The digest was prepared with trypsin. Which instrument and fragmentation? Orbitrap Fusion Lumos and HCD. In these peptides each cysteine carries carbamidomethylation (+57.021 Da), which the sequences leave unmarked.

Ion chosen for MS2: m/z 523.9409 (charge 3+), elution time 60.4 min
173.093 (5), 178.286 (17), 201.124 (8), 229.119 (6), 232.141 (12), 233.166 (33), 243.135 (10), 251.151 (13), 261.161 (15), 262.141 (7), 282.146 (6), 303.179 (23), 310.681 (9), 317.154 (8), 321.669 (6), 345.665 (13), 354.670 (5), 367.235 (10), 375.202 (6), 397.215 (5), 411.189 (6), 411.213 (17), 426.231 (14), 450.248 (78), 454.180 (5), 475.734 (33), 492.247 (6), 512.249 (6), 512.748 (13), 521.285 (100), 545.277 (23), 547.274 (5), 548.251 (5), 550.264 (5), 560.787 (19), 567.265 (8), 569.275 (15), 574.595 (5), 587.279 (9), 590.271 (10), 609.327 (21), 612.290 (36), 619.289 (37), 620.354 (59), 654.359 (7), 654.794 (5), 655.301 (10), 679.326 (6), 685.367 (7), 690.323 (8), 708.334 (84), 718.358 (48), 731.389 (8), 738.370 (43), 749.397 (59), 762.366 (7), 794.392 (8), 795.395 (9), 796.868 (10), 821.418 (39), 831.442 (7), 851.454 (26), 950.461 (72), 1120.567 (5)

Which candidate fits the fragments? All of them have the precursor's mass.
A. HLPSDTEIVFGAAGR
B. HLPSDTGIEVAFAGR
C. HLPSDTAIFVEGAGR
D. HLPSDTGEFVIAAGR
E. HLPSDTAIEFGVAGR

HLPSDTGIEVAFAGR, candidate B. Count the b and y ions that match: 4 for A, 18 for B, 4 for C, 6 for D and 4 for E.

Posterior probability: 99%
Labelled peaks: internal-EV-CO at 201.124; internal-EV at 229.119; y2 at 232.141; internal-IE at 243.135; b2 at 251.151; y3 at 303.179; y6²⁺ at 310.681; b6-H2O²⁺ at 317.154; b7-H2O²⁺ at 345.665; b7²⁺ at 354.670; y7²⁺ at 375.202; b8²⁺ at 411.213; y4 at 450.248; b9²⁺ at 475.734; y5 at 521.285; b5 at 550.264; b11²⁺ at 560.787; y6 at 620.354; b7-H2O at 690.323; b7 at 708.334; y7-H2O at 731.389; y7 at 749.397; b8 at 821.418; b9 at 950.461; b11 at 1120.567
Likely interfering peptide: KDAMVPMGGLLCM[Oxidation]K, charge 3, m/z 522.92; its peaks: y3 at 454.180; b5 at 545.277; y4 at 567.265; y7 at 794.392